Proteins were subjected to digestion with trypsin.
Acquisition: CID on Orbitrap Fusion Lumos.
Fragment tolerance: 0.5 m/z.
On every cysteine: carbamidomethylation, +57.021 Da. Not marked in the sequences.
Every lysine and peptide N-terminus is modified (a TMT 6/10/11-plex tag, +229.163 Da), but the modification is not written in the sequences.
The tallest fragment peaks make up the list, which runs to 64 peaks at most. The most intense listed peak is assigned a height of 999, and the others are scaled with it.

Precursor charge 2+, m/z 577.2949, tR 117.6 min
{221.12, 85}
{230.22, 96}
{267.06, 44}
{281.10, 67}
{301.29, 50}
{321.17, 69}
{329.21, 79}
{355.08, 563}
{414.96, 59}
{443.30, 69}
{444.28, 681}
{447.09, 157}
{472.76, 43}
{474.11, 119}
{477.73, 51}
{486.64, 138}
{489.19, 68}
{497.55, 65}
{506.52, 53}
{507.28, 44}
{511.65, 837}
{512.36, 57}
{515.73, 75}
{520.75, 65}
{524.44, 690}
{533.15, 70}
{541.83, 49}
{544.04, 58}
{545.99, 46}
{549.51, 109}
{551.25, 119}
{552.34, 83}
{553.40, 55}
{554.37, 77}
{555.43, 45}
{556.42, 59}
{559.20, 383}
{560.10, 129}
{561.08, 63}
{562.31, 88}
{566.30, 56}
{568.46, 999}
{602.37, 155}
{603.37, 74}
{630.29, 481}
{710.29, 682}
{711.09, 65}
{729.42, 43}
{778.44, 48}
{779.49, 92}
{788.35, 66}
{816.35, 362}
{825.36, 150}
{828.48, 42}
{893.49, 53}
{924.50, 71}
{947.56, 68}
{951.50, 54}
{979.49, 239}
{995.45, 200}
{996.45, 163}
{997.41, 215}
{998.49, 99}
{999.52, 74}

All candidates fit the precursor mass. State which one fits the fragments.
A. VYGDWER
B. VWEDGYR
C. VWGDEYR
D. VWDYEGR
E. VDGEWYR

Select E (VDGEWYR).

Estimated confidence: fairly high
What each peak is: 301.29 [a1+]; 321.17 [y2-NH3+]; 329.21 [b1+]; 444.28 [b2+]; 524.44 [y3+]; 568.46 [precursor-H2O++]; 602.37 [a4+]; 630.29 [b4+]; 710.29 [y5+]; 816.35 [b5+]; 825.36 [y6+]; 951.50 [a6+]; 979.49 [b6+]